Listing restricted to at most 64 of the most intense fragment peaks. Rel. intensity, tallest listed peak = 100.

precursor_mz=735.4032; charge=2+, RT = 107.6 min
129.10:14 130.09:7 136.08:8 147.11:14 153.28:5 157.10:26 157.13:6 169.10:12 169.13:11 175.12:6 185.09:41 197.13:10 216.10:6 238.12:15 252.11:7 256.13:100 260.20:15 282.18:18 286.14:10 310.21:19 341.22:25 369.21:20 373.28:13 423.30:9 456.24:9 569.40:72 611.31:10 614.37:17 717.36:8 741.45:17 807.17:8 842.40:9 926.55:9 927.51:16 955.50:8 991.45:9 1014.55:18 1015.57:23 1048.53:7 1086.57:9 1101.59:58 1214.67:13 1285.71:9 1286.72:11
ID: SPALSSWGDPVLLK
Confidence in the match: high, 99%
Chemical formula: C68H108N16O20
Precursor error: -0.5 ppm
Matched intensity: 76%
Cleavages seen: 9 of 13
Species: Homo sapiens
Measured neutral mass: 1468.792 Da
Marked peaks:
129.10 14 y1-H2O
130.09 7 y1-NH3
136.08 8 ?
147.11 14 y1
153.28 5 ?
157.10 26 a2
157.13 6 ?
169.10 12 PA internal
169.13 11 PV-CO internal
175.12 6 ?
185.09 41 b2
197.13 10 PV internal
216.10 6 ?
238.12 15 b3-H2O
252.11 7 ?
256.13 100 b3
260.20 15 y2
282.18 18 PAL internal
286.14 10 ?
310.21 19 PVL internal
341.22 25 a4
369.21 20 b4
373.28 13 y3
423.30 9 PVLL internal
456.24 9 b5
569.40 72 y5
611.31 10 ?
614.37 17 ?
717.36 8 ?
741.45 17 y7
807.17 8 ?
842.40 9 ?
926.55 9 ?
927.51 16 ?
955.50 8 ?
991.45 9 ?
1014.55 18 y9
1015.57 23 ?
1048.53 7 ?
1086.57 9 ?
1101.59 58 y10
1214.67 13 y11
1285.71 9 y12
1286.72 11 y12 13C

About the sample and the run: Species of origin: Homo sapiens. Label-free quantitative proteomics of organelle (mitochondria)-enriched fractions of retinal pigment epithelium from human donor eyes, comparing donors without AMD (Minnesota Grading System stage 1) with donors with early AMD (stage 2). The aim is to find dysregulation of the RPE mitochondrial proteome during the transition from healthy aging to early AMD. RPE pellets freeze/thawed, differential centrifugation to organelle-enriched fraction; surfactant cocktail extraction, precipitation, on-pellet tryptic digestion; nano-LC (65 cm C18, 180 min) Orbitrap Fusion Lumos DDA, HCD, 240k MS1 (IonStar label-free). Experimental condition: material: retinal pigment epithelium, organelle-enriched fraction; clinical group: no AMD (Minnesota Grading System stage 1). Digest: trypsin. The spectra were recorded on Orbitrap Fusion Lumos.